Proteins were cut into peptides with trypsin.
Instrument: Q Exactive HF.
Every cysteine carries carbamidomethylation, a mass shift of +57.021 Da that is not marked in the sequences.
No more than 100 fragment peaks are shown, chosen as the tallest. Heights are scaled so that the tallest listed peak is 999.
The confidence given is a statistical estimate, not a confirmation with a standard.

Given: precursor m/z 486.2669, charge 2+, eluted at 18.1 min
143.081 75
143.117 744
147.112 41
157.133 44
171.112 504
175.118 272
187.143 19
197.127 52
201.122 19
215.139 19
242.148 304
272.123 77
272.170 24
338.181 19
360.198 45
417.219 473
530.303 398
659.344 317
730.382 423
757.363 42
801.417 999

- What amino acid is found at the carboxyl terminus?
  Residue: arginine (R).

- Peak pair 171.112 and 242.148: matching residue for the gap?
  Taking the difference yields 71.036, in agreement with alanine (A), residue mass 71.037.

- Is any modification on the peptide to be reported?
  None to report.

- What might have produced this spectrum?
  1. AVAAEIGGQR (99%)

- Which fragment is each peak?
  175.118 -> y1 | 360.198 -> y3 | 417.219 -> y4 | 530.303 -> y5 | 659.344 -> y6 | 730.382 -> y7 | 801.417 -> y8 | 171.112 -> b2 | 242.148 -> b3 | 143.117 -> a2 | 143.081 -> int AA | 272.123 -> int AAE

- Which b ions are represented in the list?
  b2 and b3.

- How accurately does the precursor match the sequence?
  Taking 486.2671 as the calculated m/z, the error equals -0.4 ppm.